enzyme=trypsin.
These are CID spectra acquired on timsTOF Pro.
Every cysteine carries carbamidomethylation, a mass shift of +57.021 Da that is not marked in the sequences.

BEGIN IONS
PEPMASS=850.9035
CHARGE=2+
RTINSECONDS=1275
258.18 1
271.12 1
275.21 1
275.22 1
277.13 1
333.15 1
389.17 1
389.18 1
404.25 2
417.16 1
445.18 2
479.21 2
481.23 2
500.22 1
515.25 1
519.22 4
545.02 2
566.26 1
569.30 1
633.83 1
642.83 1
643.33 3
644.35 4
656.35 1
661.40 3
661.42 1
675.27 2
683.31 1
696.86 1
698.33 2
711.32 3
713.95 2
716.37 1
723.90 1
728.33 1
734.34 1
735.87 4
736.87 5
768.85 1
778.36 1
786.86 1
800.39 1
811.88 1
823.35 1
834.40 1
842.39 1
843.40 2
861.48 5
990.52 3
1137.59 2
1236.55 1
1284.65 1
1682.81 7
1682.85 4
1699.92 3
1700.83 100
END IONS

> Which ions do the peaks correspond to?
275.21 y_2 +KK, 404.25 y_3 +E, 661.40 y_5 +KE, 861.48 y_7 +AE, 990.52 y_8 +E, 1137.59 y_9 +F, 569.30 y_9²⁺, 1284.65 y_10 +F, 642.83 y_10²⁺, 735.87 y_12²⁺ +GE, 800.39 y_13²⁺ +E, 417.16 b_4, 711.32 b_6 +FF, 258.18 y_2-NH3, 644.35 y_5-NH3, 633.83 y_10-H2O²⁺, 768.85 b_13-H2O²⁺, 683.31 a_6, 842.39 prec-NH3²⁺

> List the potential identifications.
TEGEFFEAEKEEKK (0.99)

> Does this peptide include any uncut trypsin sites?
2 (after K10 and K13).

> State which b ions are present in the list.
b4 and b6.

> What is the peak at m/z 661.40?
For m/z 661.40, the assignment is y_5: the last 5 residues (KEEKK), charge 1+.